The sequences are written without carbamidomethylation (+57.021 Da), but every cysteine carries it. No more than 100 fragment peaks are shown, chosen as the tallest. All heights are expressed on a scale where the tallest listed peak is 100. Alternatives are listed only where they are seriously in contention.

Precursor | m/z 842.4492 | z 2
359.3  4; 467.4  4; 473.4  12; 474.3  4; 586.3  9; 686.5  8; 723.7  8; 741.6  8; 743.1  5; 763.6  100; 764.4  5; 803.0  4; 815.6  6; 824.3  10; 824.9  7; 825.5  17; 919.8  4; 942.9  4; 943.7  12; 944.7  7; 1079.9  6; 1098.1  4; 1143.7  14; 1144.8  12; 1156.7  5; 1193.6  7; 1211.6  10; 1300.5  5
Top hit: SAPEGVSIDELLNALR - high
Formula: C72H122N20O26
Error: -0.0 ppm
Explained intensity: 69%
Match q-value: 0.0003
Taxon: Oryza sativa
Observed mass: 1682.884 Da
Labelled peaks: 359.3 = y3+, 473.4 = y4+, 586.3 = y5+, 943.7 = y8+, 1143.7 = y10+, 763.6 = y14++, 741.6 = b8+, 1211.6 = b12+, 723.7 = b8-H2O+, 1193.6 = b12-H2O+, 474.3 = y4+ iso1, 944.7 = y8+ iso1, 1144.8 = y10+ iso1

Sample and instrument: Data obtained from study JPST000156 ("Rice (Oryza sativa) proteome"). The sample originates from Oryza sativa. Conditions of this sample: material: undifferentiated cultured cells; extract: tryptic digest. Cleaved with trypsin. Instrument for these spectra: LTQ Orbitrap. Fragment tolerance: 0.5 m/z.